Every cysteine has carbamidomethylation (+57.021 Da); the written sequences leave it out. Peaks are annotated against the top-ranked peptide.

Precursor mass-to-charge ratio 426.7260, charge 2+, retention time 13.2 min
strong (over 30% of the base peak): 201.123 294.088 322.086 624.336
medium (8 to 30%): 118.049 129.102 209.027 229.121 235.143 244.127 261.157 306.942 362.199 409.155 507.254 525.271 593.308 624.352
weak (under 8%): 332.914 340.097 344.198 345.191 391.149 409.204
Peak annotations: 261.157 (y2 +NK); 362.199 (y3 +T); 525.271 (y4 +Y); 624.336 (y5 +V); 229.121 (b2 +DI); 129.102 (y1-18); 244.127 (y2-17); 344.198 (y3-18); 507.254 (y4-18); 201.123 (a2)
First choice: DIVYTNK (prob. 99%)
Modified residues: none | Explained intensity: 37% | Bond coverage: 4 of 6 | Measured neutral mass: 851.437 Da | Order not fixed by the main ion series: D1-I2, N6-K7

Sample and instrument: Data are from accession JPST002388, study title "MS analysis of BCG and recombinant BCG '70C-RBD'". Sample details: organism: Mycobacterium bovis BCG; medium: Sauton medium; extract: SDS-PAGE gel band, in-gel trypsin digest. Proteolysis was carried out with trypsin. Instrument | TripleTOF 5600.